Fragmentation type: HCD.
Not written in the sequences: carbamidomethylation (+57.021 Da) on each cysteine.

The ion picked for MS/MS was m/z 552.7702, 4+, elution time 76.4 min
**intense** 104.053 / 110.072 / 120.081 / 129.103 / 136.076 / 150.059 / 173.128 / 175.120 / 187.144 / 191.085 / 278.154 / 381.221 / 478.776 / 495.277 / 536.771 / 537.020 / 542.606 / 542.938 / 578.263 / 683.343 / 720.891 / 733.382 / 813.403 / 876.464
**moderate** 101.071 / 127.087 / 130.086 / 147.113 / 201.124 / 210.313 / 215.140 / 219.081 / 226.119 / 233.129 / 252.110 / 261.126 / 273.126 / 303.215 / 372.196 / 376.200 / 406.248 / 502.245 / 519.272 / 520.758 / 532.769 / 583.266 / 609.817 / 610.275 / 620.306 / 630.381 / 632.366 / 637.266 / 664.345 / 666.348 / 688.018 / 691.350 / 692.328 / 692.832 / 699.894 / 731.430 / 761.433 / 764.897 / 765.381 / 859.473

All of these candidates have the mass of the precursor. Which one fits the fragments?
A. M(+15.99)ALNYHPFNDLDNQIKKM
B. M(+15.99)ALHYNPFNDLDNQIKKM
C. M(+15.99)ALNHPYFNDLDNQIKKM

Chosen: C (M(+15.99)ALNHPYFNDLDNQIKKM).

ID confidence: firm
Peak assignments: 101.07 immonium Q, 104.05 immonium M, 110.07 immonium H, 120.08 immonium F, 136.08 immonium Y, 150.06 y1+, 191.09 a2+, 219.08 b2+, 261.13 y2-NH3+, 278.15 y2+, 381.22 y6++, 406.25 y3+, 495.28 y8++, 519.27 b5-CH4SO+, 536.77 prec-CH4SO++++, 537.02 prec-CH4SO++++ M+1, 542.61 y13+++, 542.94 y13+++ M+1, 583.27 b5+, 609.82 y10++, 637.27 internal PYFND, 683.34 y11++, 761.43 y6+, 813.40 y13++, 876.46 y7+